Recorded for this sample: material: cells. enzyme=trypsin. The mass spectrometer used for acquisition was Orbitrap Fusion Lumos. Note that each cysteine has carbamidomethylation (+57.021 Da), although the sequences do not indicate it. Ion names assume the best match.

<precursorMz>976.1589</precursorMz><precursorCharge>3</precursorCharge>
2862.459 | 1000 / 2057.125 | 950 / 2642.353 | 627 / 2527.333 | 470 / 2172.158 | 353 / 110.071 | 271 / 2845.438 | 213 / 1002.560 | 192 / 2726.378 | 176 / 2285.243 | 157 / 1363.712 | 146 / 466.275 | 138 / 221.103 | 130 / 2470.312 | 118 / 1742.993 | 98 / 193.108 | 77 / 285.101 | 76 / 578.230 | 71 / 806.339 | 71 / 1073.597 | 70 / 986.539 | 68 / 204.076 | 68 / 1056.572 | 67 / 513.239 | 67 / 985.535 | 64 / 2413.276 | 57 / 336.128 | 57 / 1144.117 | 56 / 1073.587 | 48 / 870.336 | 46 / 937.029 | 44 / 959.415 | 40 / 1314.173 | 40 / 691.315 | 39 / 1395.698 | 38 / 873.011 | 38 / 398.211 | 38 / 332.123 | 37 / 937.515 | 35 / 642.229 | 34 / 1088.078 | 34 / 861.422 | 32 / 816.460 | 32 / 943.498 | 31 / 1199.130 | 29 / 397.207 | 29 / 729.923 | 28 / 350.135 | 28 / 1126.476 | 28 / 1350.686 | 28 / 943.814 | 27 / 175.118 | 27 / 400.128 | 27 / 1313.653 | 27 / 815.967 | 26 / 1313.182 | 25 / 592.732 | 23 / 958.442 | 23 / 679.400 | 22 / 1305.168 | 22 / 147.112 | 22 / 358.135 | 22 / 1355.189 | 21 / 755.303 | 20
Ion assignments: y1 (175.12), y4 (466.28), y8 (1002.56), y9 (1073.60), y16 (1742.99), y19 (2057.13), y20 (2172.16), y21 (2285.24), y22 (2413.28), y23 (2470.31), y24 (2527.33), y25 (2642.35), b2 (285.10), b3 (400.13), b6 (642.23), b7 (755.30), b8 (870.34), b11++ (592.73), y8-NH3 (985.54), y9-NH3 (1056.57), y25-NH3++ (1313.18), b2-CH4SO (221.10), b3-CH4SO (336.13), b6-CH4SO (578.23), b7-CH4SO (691.32), b8-CH4SO (806.34), int(DGGQ) (358.14), H immonium (110.07), y8-NH3 M+1 (986.54)
Proposed peptide: HM[Oxidation]DGGQIDGQEITATAVLAPWPRPPPR [highly likely, 90%]
Mods: oxidation on M2
Formula: C128H200N38O39S
Explained intensity: 62%
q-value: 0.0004
Measured neutral mass: 2925.455 Da